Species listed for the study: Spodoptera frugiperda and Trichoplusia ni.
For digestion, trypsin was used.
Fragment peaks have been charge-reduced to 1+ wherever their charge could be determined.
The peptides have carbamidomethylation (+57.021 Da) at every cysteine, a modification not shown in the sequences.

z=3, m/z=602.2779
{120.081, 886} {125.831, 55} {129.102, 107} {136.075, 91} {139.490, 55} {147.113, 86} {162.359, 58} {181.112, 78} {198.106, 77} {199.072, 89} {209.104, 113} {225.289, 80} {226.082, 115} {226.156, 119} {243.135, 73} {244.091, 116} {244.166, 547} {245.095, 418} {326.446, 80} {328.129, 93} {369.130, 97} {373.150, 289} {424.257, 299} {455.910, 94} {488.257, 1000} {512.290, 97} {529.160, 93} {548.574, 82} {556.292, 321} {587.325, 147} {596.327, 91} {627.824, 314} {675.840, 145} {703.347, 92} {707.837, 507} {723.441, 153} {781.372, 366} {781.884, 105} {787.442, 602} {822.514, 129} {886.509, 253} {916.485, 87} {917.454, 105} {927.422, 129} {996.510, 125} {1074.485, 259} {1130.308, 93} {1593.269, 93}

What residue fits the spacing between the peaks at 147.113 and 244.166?
The interval measures 97.053 and matches proline (P), residue mass 97.053.

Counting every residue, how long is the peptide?
15 residues in total.

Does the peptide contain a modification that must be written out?
Yes, modified as follows: oxidation on M13.

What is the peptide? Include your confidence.
ENFCCAHVSLVPM(ox)PK
P(correct): 0.99

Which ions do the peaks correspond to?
[(147.113, "y1"), (244.166, "y2"), (488.257, "y4"), (587.325, "y5"), (787.442, "y7"), (886.509, "y8"), (512.290, "y9++"), (627.824, "y11++"), (707.837, "y12++"), (781.372, "y13++"), (244.091, "b2"), (129.102, "y1-H2O"), (226.156, "y2-H2O"), (424.257, "y4-CH4SO"), (723.441, "y7-CH4SO"), (822.514, "y8-CH4SO"), (675.840, "y12-CH4SO++"), (226.082, "b2-H2O"), (373.150, "b3-H2O"), (209.104, "internal-AH"), (245.095, "internal-PM(ox)"), (120.081, "imm. F")]

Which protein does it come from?
CTP synthase (LOC113507725, A0A7E5X1B5, Trichoplusia ni), residues 176 to 190.

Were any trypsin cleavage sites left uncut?
No.

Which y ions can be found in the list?
y1, y2, y4, y5, y7, y8, y9, y11, y12 and y13.

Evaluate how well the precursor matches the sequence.
The calculated m/z equals 602.2775; accordingly, the error equals +0.7 ppm.